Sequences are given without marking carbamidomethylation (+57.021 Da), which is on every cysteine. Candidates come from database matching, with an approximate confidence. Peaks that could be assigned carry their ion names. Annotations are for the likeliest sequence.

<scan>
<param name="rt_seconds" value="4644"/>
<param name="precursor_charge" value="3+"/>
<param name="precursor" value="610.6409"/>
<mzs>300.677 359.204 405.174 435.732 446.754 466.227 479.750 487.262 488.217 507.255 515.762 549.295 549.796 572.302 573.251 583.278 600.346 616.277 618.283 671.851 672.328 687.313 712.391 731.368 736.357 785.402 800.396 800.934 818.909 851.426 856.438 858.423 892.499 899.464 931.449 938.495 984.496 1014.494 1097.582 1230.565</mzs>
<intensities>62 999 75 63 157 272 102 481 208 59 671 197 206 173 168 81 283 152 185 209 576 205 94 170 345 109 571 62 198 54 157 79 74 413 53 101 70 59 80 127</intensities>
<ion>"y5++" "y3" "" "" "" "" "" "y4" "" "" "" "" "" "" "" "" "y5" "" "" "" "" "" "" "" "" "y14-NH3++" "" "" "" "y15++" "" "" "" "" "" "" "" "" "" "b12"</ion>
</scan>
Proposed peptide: GADLM(+15.99)QALVDAELQPSR 55%; else GADLMQALVDAELQP(+15.99)SR 30%
Observed mass: 1828.901 Da

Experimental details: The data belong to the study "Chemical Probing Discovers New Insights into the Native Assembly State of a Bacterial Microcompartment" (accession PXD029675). Derived from Salmonella enterica subsp. enterica serovar Typhimurium str. LT2. Recorded for this sample: strain: LT2; treatment: DSSO cross-linker. Cleavage enzyme: trypsin. Measured on Orbitrap Fusion Lumos (CID).